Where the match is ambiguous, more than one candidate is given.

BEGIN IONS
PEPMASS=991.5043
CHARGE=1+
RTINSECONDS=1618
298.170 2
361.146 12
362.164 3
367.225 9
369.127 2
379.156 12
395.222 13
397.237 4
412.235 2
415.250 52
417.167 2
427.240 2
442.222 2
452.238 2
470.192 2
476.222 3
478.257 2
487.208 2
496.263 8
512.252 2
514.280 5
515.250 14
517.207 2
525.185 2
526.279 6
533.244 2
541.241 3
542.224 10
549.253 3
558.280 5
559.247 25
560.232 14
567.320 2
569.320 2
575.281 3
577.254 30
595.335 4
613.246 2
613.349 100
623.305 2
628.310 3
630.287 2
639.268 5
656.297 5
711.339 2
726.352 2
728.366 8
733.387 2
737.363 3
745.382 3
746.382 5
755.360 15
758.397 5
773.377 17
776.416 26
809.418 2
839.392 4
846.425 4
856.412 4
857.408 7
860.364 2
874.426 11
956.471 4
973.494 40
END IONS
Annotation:
- 298.17: internal TPV
- 362.16: internal YPT
- 379.16: b3
- 395.22: internal PTPV
- 397.24: y4-H2O
- 415.25: y4
- 476.22: b4
- 559.25: b5-H2O
- 560.23: b5-NH3
- 577.25: b5
- 595.34: y6-H2O
- 613.35: y6
- 656.30: b6-H2O
- 745.38: a7
- 755.36: b7-H2O
- 758.40: y7-H2O
- 773.38: b7
- 776.42: y7
- 846.43: a8
- 856.41: b8-H2O
- 857.41: b8-NH3
- 874.43: b8
- 973.49: prec-H2O
Rank 1: QSYPTPVTV 0.99
Mods: none
Chemical formula: C45H70N10O15
Calculated mass: 990.5022 Da
Bond coverage: 6 of 8
Protein match: RCC1 and BTB domain-containing protein 2 (RCBTB2, O95199)
Taxon: Homo sapiens
Observed mass: 990.497 Da
Order not shown by the fragments: Q1-S2, P6-V7

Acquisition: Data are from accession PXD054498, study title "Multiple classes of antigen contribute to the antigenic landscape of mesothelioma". Organism of origin: Homo sapiens. The sample: material: pleural effusion cells; clinical group: epithelioid malignant pleural mesothelioma; extract: HLA class I peptides (W6/32 immunoprecipitation). No protease step here; the peptides were measured undigested. Spectra from Bruker Daltonics timsTOF series.